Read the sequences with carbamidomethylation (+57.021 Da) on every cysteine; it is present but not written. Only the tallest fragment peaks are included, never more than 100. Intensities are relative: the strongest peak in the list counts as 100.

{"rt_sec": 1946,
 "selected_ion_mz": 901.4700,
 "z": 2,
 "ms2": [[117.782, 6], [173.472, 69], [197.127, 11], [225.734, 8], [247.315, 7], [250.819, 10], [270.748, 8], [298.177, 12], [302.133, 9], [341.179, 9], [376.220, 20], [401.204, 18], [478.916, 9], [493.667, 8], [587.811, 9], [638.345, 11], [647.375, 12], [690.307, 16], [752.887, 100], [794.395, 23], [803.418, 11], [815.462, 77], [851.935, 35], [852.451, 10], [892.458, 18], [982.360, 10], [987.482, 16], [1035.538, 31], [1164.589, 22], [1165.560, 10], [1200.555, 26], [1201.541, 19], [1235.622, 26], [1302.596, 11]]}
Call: VPTPTAAEGYPAGTITQK [near certain, 99%]
PTMs: none; Intensity explained: 62%; Cleavages seen: 9 of 17; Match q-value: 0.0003; Observed mass: 1800.925 Da; Residues whose order the peaks leave open: P4-A6, G9-Y10, P11-A12, G13-I15, T16-K18
Annotated peaks:
  376.220 y3
  647.375 y6
  815.462 y8
  1035.538 y10
  1164.589 y11
  1235.622 y12
  752.887 y15++
  803.418 y16++
  851.935 y17++
  197.127 b2
  298.177 b3
  638.345 b7
  987.482 b10
  794.395 y16-H2O++
  892.458 parent-H2O++
  341.179 PTAA internal

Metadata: Species: Schizosaccharomyces japonicus. Experimental condition: material: vegetative cells; genotype: Pab2-TurboID fusion; treatment: bait: Pab2-TurboID proximity labeling; extract: streptavidin enrichment of biotinylated proteins. The sample was digested using trypsin. MS instrument: Orbitrap Fusion | fragmentation: HCD.